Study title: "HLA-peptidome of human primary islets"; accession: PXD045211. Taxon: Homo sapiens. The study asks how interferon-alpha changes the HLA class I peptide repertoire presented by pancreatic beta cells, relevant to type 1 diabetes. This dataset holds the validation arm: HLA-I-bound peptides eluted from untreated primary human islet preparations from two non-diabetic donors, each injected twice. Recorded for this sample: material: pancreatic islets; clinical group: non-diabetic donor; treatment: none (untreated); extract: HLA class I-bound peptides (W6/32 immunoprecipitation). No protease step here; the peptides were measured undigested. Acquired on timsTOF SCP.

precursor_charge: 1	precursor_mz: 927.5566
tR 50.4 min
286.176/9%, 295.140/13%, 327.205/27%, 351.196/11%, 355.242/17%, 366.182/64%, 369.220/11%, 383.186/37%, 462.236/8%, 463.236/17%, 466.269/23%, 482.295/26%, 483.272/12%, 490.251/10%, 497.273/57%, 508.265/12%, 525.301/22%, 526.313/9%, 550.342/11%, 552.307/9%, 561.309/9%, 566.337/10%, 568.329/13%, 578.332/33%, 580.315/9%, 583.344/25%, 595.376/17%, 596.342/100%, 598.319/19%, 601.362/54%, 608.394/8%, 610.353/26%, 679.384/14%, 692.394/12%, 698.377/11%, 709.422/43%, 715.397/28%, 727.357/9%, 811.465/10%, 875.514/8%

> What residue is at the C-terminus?
Residue: valine (V).

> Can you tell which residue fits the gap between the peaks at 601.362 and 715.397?
The gap equals 114.035 and corresponds to asparagine (N), which has a residue mass of 114.043.

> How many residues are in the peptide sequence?
Number of residues: 9.

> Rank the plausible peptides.
VINPTAITV
Confidence in the match: 98%

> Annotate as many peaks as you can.
596.342 → b6
601.362 → y6
709.422 → b7
578.332 → b6-H2O
715.397 → y7
327.205 → b3
583.344 → y6-H2O
525.301 → b5
692.394 → b7-NH3
508.265 → b5-NH3
698.377 → y7-NH3
811.465 → y8-NH3
526.313 → b5 isotope
286.176 → internal TAI